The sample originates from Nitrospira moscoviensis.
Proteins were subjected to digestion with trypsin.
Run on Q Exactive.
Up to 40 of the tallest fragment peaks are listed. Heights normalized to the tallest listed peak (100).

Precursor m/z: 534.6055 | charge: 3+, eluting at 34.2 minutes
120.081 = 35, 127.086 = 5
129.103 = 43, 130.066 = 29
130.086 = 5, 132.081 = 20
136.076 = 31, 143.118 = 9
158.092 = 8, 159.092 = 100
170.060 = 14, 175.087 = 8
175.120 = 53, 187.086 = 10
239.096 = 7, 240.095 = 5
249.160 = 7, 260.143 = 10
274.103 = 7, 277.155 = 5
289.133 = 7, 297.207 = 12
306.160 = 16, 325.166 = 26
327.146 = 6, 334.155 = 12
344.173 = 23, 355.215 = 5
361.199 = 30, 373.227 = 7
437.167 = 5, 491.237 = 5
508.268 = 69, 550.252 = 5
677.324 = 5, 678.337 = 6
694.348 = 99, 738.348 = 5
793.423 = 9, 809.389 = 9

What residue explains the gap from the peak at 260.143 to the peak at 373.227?
Here the gap is 113.084, a match for leucine or isoleucine (L/I) with its residue mass of 113.084.

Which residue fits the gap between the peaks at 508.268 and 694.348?
The separation is 186.080, consistent with tryptophan (W) at residue mass 186.079.

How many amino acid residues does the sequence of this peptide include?
Peptide length = 12 residues.

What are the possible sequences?
MKLYSDAVWFWR
Assignment confidence: 99%

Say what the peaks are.
120.081  imm F
136.076  imm Y
158.092  y1-17
159.092  imm W
175.120  y1
249.160  int. LY-28
260.143  b2
274.103  int. SDA
277.155  int. LY
306.160  int. WF-28
334.155  int. WF
344.173  y2-17
355.215  b3-18
361.199  y2
373.227  b3
437.167  int. YSDA
491.237  y3-17
508.268  y3
677.324  y4-17
694.348  y4
738.348  b6
793.423  y5
809.389  b7

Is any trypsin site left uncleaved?
1 found, after K2.

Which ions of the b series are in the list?
b2, b3, b6 and b7.

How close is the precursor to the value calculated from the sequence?
Against the calculated m/z of 534.6026, the error is +5.4 ppm.

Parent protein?
Putative Cytochrome c (NITMOv2_0731, A0A0K2G980), residues 101 to 112.